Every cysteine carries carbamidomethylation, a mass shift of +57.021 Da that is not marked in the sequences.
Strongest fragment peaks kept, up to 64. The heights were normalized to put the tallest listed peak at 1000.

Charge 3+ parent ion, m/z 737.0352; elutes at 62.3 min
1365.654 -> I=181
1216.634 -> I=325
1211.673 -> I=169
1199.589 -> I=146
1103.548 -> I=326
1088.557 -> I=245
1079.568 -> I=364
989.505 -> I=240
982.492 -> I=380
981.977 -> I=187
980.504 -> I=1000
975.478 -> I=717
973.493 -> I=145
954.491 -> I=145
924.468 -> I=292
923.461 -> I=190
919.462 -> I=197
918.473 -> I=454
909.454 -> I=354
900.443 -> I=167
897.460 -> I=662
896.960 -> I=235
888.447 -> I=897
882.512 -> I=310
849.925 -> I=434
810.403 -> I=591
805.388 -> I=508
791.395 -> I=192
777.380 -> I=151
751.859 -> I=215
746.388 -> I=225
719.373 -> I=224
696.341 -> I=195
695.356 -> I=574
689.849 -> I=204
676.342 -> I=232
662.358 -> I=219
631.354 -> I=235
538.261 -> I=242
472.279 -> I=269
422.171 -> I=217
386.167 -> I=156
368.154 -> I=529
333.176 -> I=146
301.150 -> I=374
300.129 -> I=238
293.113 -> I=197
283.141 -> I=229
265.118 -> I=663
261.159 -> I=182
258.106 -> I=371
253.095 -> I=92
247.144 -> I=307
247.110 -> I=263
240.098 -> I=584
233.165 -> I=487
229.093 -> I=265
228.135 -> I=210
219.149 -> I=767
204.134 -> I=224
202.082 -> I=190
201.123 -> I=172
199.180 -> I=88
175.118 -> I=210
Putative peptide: FVYTPVHGVGHNYMIEAFK [90%]
Theoretical neutral mass: 2208.0826 Da
Intensity explained: 11%
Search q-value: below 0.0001
Organism: Nasonia vitripennis
Order not fixed by the main ion series: F1-V2, P5-V6, G8-K19
Fragment annotation:
219.15 → a2
247.14 → b2
751.86 → y13^2
849.93 → y15^2
900.44 → y16^2
981.98 → y17^2
1365.65 → y12

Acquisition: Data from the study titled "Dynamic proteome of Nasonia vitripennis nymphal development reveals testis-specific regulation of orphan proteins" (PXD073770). Organism of origin: Nasonia vitripennis. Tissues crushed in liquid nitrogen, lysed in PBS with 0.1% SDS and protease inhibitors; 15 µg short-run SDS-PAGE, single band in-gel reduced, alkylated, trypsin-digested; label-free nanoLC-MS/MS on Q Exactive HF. The digest was prepared with trypsin. Data acquired on Q Exactive HF.